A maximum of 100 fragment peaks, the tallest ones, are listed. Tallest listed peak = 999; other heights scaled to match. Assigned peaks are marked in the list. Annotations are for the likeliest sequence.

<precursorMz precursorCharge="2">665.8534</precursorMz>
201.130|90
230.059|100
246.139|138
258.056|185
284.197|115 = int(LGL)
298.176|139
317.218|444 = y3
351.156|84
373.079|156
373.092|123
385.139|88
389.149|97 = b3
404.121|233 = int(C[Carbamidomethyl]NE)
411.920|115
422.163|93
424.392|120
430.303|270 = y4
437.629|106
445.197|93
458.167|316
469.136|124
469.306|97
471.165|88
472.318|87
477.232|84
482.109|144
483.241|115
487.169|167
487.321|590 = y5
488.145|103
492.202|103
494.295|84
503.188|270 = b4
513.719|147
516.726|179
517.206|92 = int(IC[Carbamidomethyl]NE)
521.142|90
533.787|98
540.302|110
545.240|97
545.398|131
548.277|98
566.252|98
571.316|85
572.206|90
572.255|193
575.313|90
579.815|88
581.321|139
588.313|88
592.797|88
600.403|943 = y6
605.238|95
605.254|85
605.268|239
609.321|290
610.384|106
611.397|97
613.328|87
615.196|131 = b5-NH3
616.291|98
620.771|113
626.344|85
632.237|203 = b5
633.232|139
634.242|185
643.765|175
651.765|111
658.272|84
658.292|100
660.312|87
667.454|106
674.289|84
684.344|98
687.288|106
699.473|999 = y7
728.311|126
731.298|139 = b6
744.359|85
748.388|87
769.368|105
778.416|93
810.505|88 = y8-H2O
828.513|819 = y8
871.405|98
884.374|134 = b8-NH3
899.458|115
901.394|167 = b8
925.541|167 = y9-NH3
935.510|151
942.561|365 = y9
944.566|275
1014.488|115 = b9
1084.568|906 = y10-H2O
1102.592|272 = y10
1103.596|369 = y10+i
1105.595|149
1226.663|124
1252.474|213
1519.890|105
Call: DIC[Carbamidomethyl]NEVLGLLGK
Probability: 99%
Alternatives: n/a
Modifications: carbamidomethylation on C3 | Mass error: -3.0 ppm | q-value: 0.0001 | Measured neutral mass: 1329.692 Da | Residues whose order the peaks leave open: D1-I2, L10-K12

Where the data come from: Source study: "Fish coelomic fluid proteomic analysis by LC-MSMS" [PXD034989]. Proteins were cut into peptides with trypsin. Tandem mass spectra were obtained on timsTOF Pro.